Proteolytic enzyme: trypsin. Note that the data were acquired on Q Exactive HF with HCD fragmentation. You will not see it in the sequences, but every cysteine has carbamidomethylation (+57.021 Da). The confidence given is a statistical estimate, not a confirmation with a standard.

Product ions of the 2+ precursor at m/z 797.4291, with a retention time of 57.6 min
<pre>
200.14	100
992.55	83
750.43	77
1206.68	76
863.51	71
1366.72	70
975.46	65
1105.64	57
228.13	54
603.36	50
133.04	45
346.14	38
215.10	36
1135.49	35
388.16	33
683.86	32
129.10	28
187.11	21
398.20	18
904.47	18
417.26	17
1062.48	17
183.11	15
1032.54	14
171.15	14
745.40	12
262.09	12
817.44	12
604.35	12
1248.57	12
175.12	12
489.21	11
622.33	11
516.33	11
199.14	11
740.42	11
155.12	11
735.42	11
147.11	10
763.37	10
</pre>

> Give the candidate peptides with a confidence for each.
NLCTLELFSVNRK (90%)

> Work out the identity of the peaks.
y1-H2O 129.10 | immonium C(cam) 133.04 | y1 147.11 | int(SV) 187.11 | a2 200.14 | b2 228.13 | int(CT) 262.09 | b3 388.16 | y3 417.26 | b4 489.21 | y4 516.33 | y5 603.36 | y11^2 683.86 | y6 750.43 | y7 863.51 | y8 992.55 | y9 1105.64 | y10 1206.68 | y11 1366.72

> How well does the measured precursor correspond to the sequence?
The mass error is +5.8 ppm, as the calculated m/z is 797.4245.

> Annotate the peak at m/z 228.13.
m/z 228.13 is identified as b2, representing the first 2 residues (NL), charge 1+.

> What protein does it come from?
Titin (Ttn, A2ASS6), residues 21138 to 21150.